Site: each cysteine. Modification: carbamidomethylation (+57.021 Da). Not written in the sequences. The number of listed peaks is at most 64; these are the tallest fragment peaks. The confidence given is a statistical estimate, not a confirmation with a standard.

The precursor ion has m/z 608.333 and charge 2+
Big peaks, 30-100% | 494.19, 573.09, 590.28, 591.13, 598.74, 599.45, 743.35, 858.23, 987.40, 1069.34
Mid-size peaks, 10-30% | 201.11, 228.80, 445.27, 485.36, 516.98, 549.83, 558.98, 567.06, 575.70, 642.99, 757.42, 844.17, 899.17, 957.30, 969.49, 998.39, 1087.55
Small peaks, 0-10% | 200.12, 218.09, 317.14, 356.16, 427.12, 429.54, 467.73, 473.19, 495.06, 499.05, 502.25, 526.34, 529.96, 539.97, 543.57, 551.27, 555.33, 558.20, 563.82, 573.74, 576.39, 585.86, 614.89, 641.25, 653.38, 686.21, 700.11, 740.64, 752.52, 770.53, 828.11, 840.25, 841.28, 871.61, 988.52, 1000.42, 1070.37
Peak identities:
- y2, 218.09
- y3, 317.14
- y5, 445.27
- y6, 573.09
- y7, 686.21
- y8, 743.35
- y9, 858.23
- y9^2+, 429.54
- y10, 987.40
- y10^2+, 494.19
- y11^2+, 558.98
- b2, 228.80
- b5, 529.96
- b6, 642.99
- b8, 828.11
- b9, 899.17
- b10, 998.39
- b11, 1069.34
- y5-H2O, 427.12
- y9-H2O, 840.25
- y9-NH3, 841.28
- precursor-H2O^2+, 599.45
- y10 13C, 988.52
- b11 13C, 1070.37
ID: VEEDGLKGAVAK
Chance of being right: 0.99
Modifications: none
Chemical formula: C52H90N14O19
Share of listed intensity explained: 57%
Bonds covered: 11 of 11
From protein: Aspartate--tRNA ligase (aspS, A0A2T5IKC0)
Protein positions: 360-371
Organism: Trichococcus patagoniensis
Observed mass: 1214.651 Da
Residues the ladder does not order: none

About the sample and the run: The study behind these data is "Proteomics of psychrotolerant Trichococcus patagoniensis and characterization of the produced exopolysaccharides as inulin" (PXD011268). Taxon: Trichococcus patagoniensis. Sample details: strain: DSM 18806T; material: cells; treatment: growth at 30 °C; extract: French press lysate, in-gel tryptic digest; fraction: gel slice a. Protein digestion was performed with trypsin. Acquired on LTQ Orbitrap with CID. Low-resolution MS/MS; allow 0.5 m/z on fragment masses.